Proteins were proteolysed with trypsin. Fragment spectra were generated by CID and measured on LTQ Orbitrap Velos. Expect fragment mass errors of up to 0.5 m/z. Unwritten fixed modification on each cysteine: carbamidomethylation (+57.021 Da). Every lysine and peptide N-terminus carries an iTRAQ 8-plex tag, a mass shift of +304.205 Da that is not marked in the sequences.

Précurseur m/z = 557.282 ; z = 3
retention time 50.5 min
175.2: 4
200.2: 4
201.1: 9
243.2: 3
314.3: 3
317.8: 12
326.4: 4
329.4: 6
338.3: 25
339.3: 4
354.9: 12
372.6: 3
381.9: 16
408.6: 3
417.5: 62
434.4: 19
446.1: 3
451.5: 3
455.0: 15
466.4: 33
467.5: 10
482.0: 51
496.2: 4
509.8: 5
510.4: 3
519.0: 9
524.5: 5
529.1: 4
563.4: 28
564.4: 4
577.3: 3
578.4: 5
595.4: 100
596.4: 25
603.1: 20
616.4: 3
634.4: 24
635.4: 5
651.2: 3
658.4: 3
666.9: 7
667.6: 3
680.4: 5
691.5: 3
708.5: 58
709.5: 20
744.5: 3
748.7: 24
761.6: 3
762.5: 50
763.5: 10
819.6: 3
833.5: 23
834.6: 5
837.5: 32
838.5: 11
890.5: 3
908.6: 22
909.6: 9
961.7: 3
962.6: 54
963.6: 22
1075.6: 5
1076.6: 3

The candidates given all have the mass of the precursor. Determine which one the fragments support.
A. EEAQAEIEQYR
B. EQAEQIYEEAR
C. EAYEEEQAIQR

Answer: A (EEAQAEIEQYR). Matching b and y ions: 17 for A, 8 for B and 4 for C.

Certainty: confident
Labelled peaks: y1 at 175.2, y2 at 338.3, y3 at 466.4, y4 at 595.4, y5 at 708.5, y5++ at 354.9, y6 at 837.5, y7 at 908.6, y7++ at 455.0, y8++ at 519.0, b1 at 434.4, b2 at 563.4, b3 at 634.4, b3++ at 317.8, b4 at 762.5, b4++ at 381.9, b5 at 833.5, b5++ at 417.5, b6 at 962.6, b6++ at 482.0, b7 at 1075.6, b8++ at 603.1, b9++ at 666.9, b10++ at 748.7, y4-H2O at 577.3, y4-NH3 at 578.4, y5-NH3 at 691.5, y6-H2O at 819.6, y7-H2O at 890.5, b3-H2O at 616.4, b4-H2O at 744.5, y3 isotope at 467.5, b2 isotope at 564.4, y4 isotope at 596.4, b3 isotope at 635.4, y5 isotope at 709.5, b4 isotope at 763.5, b5 isotope at 834.6, y6 isotope at 838.5, y7 isotope at 909.6, b6 isotope at 963.6, b7 isotope at 1076.6